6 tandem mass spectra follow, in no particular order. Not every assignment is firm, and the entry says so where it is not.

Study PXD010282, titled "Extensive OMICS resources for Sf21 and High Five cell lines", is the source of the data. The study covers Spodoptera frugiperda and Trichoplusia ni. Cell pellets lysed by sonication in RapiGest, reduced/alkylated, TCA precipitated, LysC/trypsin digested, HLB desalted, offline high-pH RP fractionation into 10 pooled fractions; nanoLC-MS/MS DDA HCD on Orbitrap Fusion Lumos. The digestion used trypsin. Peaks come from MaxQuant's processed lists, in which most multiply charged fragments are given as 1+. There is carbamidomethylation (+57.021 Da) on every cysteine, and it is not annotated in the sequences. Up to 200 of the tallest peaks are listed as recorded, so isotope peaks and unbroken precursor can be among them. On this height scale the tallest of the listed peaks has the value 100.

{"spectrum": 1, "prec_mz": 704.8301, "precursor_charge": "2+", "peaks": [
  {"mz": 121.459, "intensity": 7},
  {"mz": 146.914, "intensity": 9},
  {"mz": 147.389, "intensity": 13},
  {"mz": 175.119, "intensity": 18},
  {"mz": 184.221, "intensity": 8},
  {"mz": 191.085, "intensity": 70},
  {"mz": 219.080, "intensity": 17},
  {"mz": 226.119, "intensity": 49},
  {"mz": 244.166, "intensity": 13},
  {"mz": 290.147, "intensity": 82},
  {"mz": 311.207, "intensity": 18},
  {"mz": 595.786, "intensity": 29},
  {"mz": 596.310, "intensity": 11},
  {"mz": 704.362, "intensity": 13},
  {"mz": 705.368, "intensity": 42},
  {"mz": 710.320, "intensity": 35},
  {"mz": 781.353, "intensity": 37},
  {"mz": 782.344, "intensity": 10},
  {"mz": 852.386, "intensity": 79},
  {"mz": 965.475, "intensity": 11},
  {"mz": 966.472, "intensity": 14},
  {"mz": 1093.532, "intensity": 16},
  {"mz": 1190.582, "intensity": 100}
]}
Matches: none found

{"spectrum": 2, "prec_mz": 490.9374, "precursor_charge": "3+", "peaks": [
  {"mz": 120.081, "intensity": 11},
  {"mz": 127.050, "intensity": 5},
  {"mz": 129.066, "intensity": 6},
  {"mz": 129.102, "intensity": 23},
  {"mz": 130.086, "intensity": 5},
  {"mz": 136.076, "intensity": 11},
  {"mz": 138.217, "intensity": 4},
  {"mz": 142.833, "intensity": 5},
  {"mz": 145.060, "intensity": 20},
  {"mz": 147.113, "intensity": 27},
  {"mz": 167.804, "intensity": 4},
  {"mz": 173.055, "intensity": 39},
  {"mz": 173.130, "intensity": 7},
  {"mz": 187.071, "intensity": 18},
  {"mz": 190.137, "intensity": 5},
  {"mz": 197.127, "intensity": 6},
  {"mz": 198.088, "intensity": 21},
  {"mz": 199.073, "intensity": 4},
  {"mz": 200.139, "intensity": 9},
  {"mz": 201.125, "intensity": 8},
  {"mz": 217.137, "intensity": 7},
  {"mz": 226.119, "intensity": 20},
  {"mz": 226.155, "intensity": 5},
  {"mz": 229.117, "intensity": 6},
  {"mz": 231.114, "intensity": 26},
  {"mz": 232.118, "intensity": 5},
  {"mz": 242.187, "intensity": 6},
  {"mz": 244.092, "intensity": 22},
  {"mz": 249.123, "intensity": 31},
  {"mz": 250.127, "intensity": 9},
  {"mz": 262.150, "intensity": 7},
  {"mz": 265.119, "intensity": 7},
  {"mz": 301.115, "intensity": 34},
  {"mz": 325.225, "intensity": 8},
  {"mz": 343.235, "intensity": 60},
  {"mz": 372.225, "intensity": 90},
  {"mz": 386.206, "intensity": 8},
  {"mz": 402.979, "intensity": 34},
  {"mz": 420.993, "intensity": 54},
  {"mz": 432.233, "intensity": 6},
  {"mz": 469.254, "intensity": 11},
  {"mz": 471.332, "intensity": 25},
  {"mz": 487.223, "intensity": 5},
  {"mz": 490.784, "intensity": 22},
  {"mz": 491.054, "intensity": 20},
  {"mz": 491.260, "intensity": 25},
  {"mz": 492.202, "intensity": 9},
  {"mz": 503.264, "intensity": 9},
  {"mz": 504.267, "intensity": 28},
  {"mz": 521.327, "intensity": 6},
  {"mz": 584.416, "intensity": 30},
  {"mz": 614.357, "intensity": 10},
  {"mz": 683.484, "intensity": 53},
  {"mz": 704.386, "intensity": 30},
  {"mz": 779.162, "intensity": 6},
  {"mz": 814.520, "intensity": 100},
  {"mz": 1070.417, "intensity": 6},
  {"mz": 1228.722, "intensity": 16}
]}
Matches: no reliable match

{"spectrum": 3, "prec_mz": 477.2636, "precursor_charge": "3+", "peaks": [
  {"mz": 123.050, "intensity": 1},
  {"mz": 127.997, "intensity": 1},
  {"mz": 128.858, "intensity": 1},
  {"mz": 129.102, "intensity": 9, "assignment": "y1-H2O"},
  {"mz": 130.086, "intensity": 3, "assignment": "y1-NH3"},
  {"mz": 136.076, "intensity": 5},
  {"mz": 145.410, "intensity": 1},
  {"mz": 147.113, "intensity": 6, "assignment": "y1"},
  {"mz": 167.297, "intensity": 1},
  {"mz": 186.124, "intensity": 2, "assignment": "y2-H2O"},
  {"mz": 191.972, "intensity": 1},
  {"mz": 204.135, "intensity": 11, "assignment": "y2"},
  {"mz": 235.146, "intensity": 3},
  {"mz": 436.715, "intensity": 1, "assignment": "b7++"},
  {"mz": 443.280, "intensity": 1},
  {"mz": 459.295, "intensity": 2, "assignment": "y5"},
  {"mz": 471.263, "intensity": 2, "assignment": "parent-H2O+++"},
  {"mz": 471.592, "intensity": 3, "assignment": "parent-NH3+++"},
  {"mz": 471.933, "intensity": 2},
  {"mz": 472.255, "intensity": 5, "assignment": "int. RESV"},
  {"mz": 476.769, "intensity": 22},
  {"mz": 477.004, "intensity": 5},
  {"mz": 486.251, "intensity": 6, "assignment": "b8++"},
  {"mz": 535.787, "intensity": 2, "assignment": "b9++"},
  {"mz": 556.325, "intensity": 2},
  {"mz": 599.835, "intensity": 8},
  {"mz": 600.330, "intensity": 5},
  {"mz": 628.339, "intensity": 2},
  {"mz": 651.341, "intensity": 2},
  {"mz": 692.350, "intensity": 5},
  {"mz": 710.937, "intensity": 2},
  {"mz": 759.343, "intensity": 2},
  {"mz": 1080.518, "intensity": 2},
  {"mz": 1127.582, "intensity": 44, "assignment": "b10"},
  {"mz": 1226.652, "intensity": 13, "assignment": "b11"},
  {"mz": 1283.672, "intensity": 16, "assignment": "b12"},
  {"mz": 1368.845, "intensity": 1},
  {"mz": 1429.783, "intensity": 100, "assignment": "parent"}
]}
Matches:
#1 ERDRESVVVGVGK 95%

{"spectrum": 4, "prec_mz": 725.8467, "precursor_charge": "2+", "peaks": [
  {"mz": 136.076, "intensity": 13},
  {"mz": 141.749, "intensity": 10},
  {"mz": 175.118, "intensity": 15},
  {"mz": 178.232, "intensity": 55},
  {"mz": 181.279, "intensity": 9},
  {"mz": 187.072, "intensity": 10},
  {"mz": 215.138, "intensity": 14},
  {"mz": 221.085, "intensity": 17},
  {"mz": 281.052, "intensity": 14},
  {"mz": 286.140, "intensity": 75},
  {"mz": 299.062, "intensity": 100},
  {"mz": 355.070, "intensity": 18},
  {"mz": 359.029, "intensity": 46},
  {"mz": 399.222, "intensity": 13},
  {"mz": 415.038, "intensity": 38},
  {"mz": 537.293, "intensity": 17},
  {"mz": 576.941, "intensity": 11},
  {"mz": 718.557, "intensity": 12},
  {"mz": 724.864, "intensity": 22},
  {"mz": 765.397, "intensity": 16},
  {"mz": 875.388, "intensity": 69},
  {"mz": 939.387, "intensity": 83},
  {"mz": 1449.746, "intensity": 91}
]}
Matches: no reliable match

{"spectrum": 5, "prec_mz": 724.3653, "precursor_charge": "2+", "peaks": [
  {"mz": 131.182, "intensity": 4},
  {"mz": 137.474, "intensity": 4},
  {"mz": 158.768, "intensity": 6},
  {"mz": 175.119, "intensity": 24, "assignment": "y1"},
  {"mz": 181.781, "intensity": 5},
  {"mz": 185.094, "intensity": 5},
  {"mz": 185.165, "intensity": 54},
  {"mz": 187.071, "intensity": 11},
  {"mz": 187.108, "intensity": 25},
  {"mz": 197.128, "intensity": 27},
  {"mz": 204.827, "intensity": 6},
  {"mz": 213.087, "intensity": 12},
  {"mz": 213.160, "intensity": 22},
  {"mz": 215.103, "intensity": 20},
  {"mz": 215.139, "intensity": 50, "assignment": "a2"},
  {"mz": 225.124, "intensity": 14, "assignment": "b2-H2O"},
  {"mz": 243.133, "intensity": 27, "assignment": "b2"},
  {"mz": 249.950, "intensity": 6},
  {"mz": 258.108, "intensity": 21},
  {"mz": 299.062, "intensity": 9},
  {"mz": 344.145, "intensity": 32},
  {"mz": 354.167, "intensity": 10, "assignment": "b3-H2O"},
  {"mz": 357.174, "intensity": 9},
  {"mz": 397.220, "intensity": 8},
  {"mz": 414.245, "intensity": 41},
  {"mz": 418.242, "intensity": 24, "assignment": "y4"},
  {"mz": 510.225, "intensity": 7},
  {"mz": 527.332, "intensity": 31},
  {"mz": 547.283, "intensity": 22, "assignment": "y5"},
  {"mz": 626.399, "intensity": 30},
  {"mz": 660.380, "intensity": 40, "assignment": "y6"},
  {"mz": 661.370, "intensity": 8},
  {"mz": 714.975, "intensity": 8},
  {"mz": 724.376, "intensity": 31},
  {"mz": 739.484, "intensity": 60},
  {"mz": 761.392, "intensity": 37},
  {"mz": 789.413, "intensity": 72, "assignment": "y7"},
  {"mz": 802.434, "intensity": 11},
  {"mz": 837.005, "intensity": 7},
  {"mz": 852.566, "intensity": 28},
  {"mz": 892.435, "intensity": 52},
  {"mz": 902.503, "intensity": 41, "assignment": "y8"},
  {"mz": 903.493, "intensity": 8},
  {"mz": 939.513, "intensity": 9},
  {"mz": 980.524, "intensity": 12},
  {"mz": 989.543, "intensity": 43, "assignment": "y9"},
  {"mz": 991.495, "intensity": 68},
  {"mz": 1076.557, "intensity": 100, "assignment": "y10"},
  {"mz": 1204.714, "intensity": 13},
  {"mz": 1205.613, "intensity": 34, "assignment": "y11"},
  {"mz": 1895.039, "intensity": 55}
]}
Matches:
#1 ELESSLELEATAR 99%

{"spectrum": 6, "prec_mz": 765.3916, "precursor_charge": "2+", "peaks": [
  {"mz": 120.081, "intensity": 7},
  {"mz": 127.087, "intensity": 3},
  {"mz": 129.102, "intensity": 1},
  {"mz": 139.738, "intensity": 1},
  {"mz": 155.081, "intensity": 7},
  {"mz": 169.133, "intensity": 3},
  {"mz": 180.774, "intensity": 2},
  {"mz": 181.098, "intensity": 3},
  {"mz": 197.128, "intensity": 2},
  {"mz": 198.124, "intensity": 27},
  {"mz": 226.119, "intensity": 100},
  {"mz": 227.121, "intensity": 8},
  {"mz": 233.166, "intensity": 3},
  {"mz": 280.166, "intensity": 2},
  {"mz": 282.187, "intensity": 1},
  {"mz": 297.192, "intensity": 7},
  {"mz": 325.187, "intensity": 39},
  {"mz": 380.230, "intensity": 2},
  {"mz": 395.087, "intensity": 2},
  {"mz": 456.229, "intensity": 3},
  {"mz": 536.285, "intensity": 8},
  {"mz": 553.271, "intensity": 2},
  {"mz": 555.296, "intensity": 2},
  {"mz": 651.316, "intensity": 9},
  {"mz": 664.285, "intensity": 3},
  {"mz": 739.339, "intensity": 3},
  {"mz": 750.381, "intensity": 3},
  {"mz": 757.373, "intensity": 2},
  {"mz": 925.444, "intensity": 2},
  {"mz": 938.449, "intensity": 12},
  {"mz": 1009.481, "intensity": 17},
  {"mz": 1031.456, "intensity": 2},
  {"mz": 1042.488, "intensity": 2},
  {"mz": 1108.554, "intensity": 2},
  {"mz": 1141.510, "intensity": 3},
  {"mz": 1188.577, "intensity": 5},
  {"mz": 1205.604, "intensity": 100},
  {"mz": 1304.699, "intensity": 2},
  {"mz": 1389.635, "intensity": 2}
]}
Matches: unidentified